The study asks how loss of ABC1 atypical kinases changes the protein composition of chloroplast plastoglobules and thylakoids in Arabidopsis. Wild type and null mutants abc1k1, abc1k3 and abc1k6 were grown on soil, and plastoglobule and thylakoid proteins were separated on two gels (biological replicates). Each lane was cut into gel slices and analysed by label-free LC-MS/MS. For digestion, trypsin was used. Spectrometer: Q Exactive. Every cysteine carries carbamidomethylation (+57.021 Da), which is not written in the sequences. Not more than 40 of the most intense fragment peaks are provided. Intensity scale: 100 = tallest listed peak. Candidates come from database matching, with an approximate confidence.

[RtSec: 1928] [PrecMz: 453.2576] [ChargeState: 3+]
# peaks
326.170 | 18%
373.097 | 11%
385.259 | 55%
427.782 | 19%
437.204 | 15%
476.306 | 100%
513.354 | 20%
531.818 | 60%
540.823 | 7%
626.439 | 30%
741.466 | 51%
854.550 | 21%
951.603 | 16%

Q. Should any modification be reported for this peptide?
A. No, none.

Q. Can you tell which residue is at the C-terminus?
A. Arginine (R)

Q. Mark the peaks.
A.
385.259 → y3
513.354 → y4
626.439 → y5
741.466 → y6
854.550 → y7
427.782 → y7^2
951.603 → y8
476.306 → y8^2
540.823 → y9^2
531.818 → y9-18^2
326.170 → int(PLD)

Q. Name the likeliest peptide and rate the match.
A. {"NYEPLDLKPLR": "99%"}

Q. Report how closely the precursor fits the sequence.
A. Against the calculated m/z of 453.2540, the error is +8.0 ppm.